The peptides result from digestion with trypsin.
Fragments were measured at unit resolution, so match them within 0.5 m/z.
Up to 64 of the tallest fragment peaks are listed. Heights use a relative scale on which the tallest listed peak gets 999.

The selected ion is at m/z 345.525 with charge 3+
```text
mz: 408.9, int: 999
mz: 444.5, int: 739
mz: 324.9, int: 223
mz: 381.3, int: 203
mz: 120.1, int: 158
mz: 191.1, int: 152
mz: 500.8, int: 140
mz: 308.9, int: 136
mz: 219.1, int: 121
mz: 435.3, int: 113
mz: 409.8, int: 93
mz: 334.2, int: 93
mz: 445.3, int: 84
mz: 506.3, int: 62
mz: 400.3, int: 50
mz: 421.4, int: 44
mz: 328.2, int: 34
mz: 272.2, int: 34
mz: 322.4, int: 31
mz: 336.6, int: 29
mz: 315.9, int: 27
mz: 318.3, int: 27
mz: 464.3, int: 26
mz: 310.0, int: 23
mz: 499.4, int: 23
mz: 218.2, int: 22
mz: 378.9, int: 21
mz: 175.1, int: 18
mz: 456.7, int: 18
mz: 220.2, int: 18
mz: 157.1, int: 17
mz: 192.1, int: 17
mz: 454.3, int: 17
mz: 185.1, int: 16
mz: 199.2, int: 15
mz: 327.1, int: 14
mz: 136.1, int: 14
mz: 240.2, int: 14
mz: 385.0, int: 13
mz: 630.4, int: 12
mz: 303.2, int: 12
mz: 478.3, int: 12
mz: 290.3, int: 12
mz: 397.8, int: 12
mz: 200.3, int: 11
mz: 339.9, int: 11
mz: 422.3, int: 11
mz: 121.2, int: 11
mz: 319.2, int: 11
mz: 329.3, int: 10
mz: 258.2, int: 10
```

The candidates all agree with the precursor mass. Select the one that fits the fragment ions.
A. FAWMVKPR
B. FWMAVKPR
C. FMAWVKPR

Option: A; peptide: FAWMVKPR. The number of matched b and y ions is 10 for A, 7 for B and 7 for C.

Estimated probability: 99%
Marked peaks: 408.9 (y6^2), 444.5 (y7^2), 120.1 (imm. F), 191.1 (a2), 219.1 (b2), 400.3 (y3), 272.2 (y2), 315.9 (y5^2), 318.3 (b5^2), 499.4 (y4)